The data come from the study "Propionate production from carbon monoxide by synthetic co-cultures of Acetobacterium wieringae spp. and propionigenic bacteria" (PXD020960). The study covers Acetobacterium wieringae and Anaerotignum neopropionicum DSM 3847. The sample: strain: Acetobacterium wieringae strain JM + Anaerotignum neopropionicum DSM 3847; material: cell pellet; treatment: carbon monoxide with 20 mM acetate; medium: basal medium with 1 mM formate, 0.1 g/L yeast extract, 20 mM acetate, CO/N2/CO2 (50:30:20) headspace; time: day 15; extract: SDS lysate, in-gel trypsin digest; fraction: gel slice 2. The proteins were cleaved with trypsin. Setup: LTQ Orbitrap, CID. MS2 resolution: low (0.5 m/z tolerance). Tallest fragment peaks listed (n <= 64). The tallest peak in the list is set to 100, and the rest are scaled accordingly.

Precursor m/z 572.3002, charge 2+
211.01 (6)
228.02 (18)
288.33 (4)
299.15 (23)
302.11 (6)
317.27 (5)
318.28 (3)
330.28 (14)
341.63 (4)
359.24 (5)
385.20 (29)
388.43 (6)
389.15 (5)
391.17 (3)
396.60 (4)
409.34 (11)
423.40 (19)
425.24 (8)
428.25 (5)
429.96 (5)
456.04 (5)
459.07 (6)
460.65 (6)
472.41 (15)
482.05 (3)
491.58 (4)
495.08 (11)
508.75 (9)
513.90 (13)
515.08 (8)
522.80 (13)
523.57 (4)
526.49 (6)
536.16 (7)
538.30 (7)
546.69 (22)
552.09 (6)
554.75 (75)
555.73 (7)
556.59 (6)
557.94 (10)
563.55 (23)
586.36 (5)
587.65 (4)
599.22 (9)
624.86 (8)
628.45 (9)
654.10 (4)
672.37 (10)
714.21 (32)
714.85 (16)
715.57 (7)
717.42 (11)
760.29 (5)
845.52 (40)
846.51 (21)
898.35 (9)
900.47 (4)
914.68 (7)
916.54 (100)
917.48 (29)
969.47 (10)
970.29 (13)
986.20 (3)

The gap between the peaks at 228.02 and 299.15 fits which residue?
A gap of 71.13 fits alanine (A), residue mass 71.04.

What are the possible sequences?
VQAMQNSPIR
P(correct): 99%
Alternative assignments: none close

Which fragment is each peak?
y2 +IR (288.33); y3 +P (385.20); y4 +S (472.41); y5 +N (586.36); y6 +Q (714.21); y7 +M (845.52); y7^2 (423.40); y8 +A (916.54); y9^2 +Q (522.80); b2 +VQ (228.02); b3 +A (299.15); b6 +MQN (672.37); b9 +SPI (969.47); y8-H2O (898.35); y9-H2O^2 (513.90); b2-NH3 (211.01); prec-H2O^2 (563.55); y7+i (846.51); y8+i (917.48)

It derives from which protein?
Aminotransferase (CLNEO_23410, A0A136WD18, Anaerotignum neopropionicum), residues 7 to 16.